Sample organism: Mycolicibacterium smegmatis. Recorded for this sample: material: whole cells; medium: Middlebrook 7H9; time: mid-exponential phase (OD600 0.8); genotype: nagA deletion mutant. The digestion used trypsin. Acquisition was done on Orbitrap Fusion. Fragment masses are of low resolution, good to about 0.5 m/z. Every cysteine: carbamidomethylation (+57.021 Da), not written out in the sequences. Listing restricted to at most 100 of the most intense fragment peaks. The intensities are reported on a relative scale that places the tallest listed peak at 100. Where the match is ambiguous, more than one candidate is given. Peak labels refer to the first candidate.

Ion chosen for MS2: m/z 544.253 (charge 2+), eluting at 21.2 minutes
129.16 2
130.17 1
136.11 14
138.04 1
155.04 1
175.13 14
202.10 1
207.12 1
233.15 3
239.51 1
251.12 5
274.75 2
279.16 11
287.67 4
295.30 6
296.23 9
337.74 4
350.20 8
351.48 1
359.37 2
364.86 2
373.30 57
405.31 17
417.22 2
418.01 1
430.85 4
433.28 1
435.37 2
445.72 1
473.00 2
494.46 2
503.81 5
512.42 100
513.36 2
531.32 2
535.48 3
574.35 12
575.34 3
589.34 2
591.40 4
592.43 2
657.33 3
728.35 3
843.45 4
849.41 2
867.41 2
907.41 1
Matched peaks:
  175.13 y(1)
  251.12 a(2)
  279.16 b(2)
  296.23 y(4)²⁺
  350.20 b(3)
  405.31 y(6)²⁺
  535.48 parent-H2O²⁺
  574.35 y(4)-NH3
  575.34 y(4)-NH3 iso1
  591.40 y(4)
  592.43 y(4) iso1
Matches:
* YDAM[Oxidation]PYRR (prob. 99%)
Modified residues: oxidation on M4
Calculated monoisotopic mass: 1086.4917 Da
Explained intensity: 26%
Cleavages seen: 4 of 7
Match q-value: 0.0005
Taxon: Mycolicibacterium smegmatis
Observed mass: 1086.491 Da
Order not shown by the fragments: Y1-D2, P5-R7